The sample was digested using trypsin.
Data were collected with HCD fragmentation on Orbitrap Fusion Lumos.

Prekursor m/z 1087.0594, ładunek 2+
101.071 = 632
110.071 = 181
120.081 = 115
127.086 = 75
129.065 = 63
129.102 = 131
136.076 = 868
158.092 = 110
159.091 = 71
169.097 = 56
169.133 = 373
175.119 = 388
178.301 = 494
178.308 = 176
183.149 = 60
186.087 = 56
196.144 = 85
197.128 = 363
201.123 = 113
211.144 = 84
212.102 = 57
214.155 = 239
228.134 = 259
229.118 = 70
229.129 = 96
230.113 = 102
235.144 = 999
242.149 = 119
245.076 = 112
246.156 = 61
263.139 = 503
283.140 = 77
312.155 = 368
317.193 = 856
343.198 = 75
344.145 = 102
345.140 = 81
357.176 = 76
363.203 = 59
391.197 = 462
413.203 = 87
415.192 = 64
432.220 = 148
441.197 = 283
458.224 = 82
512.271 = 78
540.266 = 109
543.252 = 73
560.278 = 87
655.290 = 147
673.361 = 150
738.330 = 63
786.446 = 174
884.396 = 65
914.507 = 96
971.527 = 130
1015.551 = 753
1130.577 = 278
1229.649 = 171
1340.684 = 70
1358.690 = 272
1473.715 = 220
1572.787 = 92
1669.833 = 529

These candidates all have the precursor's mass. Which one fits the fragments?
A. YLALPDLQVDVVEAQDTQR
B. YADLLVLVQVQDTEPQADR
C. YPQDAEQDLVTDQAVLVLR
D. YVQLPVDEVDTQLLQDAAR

Answer: D

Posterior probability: 99%
Assigned peaks: 175.119 y1 +R, 246.156 y2 +A, 317.193 y3 +A, 432.220 y4 +D, 560.278 y5 +Q, 673.361 y6 +L, 786.446 y7 +L, 914.507 y8 +Q, 1015.551 y9 +T, 1130.577 y10 +D, 1229.649 y11 +V, 1358.690 y12 +E, 1473.715 y13 +D, 1572.787 y14 +V, 1669.833 y15 +P, 263.139 b2 +YV, 391.197 b3 +Q, 158.092 y1-NH3, 229.129 y2-NH3, 415.192 y4-NH3, 543.252 y5-NH3, 1340.684 y12-H2O, 235.144 a2, 363.203 a3, 169.133 int. PV-CO, 183.149 int. LP-CO, 197.128 int. PV, 201.123 int. EV-CO, 211.144 int. LP, 212.102 int. TQ-H2O, 214.155 int. QL-CO, 228.134 int. VQ, 229.118 int. EV, 230.113 int. TQ, 242.149 int. QL, 245.076 int. DE, 312.155 int. PVD, 343.198 int. TQL, 344.145 int. VDE, 345.140 int. DTQ, 357.176 int. LQD, 441.197 int. PVDE, 458.224 int. DTQL, 540.266 int. PVDEV, 655.290 int. PVDEVD, 101.071 imm(Q), 136.076 imm(Y)